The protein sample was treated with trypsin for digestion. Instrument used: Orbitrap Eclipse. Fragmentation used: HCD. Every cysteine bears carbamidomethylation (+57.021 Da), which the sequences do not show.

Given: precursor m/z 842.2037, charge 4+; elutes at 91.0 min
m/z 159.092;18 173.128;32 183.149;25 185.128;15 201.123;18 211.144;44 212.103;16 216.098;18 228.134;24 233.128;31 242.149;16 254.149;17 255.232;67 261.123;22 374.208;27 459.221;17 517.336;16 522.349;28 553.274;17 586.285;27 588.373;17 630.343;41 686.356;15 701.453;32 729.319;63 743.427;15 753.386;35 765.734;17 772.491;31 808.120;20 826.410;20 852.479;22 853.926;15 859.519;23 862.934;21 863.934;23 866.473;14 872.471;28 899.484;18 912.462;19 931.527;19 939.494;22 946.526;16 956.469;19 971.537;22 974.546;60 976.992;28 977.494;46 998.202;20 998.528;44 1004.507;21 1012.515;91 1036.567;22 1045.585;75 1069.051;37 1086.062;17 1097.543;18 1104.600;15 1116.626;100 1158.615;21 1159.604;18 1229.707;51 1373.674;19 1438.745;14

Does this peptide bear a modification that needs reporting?
No modifications to list.

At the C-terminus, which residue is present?
K, lysine.

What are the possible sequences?
LPYPDPELPMRVTQSVEAILAADSAIAKLEK
Confidence in the match: very strong

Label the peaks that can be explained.
517.34: y4 | 588.37: y5 +A | 701.45: y6 +I | 772.49: y7 +A | 859.52: y8 +S | 974.55: y9 +D | 1045.59: y10 +A | 1116.63: y11 +A | 1229.71: y12 +L | 998.20: y28^3 | 211.14: b2 +LP | 374.21: b3 +Y | 586.29: b5 +PD | 862.93: b15^2 | 912.46: b16^2 +V | 976.99: b17^2 +E | 1012.52: b18^2 +A | 1069.05: b19^2 +I | 1004.51: b9-18 | 853.93: b15-18^2 | 183.15: a2 | 173.13: int VT-28 | 185.13: int AI | 201.12: int VT | 216.10: int QS | 233.13: int PY-28 | 261.12: int PY | 977.49: b17^2 13C | 998.53: y28^3 13C

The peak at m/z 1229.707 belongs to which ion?
At m/z 1229.707 the ion is y12, which denotes the last 12 residues (LAADSAIAKLEK), charge 1+.

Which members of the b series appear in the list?
b2, b3, b5, b15, b16, b17, b18 and b19.

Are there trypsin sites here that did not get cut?
2 in total, after R11 and K28.

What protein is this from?
Ubiquitin carboxyl-terminal hydrolase (Usp5, Q9VZU7), residues 137 to 167.